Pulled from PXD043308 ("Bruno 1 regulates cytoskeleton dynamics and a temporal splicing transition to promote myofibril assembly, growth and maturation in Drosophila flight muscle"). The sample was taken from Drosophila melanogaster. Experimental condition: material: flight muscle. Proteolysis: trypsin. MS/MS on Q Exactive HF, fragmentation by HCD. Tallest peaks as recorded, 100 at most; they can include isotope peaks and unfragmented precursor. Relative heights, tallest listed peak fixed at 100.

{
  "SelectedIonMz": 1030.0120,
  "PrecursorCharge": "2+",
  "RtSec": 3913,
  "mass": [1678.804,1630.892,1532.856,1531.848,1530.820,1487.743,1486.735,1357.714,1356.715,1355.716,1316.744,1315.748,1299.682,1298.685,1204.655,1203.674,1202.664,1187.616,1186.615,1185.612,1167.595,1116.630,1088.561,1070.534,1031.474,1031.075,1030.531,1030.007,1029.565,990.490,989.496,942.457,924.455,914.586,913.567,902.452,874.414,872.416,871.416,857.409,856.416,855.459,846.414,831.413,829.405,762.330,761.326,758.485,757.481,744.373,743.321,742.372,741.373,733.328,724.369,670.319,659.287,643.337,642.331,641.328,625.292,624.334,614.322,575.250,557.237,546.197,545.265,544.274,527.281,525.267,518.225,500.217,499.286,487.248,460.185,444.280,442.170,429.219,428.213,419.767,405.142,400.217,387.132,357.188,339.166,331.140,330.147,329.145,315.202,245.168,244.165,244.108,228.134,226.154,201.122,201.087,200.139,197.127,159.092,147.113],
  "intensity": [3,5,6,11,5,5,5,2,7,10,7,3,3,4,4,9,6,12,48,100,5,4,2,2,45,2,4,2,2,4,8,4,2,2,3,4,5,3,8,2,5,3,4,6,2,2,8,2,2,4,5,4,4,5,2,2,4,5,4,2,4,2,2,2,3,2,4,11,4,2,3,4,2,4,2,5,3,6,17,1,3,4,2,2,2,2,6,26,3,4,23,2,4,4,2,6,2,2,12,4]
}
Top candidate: IGWSEMGIPVSASTVGGDAPK
Reliability: 0.99
Monoisotopic mass: 2058.0092 Da; Precursor mass error: +0.1 ppm; Cleavages seen: 16 of 20; Taxon: Drosophila melanogaster; Order not shown by the fragments: I1-W3, S4-E5, G17-D18
Fragment matches:
y(1)	147.113
imm W	159.092
internal PV	197.127
internal TV	201.122
y(2)-H2O	226.154
internal GW	244.108
y(2)	244.165
y(2) M+1	245.168
y(3)	315.202
internal VGGD	329.145
internal VGGD M+1	330.147
internal GWS	331.140
b(3)	357.188
internal SEMG	405.142
internal GWSE	460.185
y(5)	487.248
y(6)	544.274
y(14)-NH3(2+)	641.328
y(7)	643.337
a(7)	733.328
b(7)-H2O	743.321
y(8)	744.373
b(7)	761.326
b(7) M+1	762.330
y(9)	831.413
a(8)	846.414
b(8)-H2O	856.416
b(8)	874.414
y(10)	902.452
y(11)	989.496
precursor(2+)	1030.007
b(10)	1070.534
y(12)	1088.561
y(13)-H2O	1167.595
y(13)	1185.612
y(13) M+1	1186.615
y(13) M+2	1187.616
y(14)	1298.685
y(14) M+1	1299.682
y(15)	1355.716
y(15) M+1	1356.715
y(15) M+2	1357.714
y(16)	1486.735
y(16) M+1	1487.743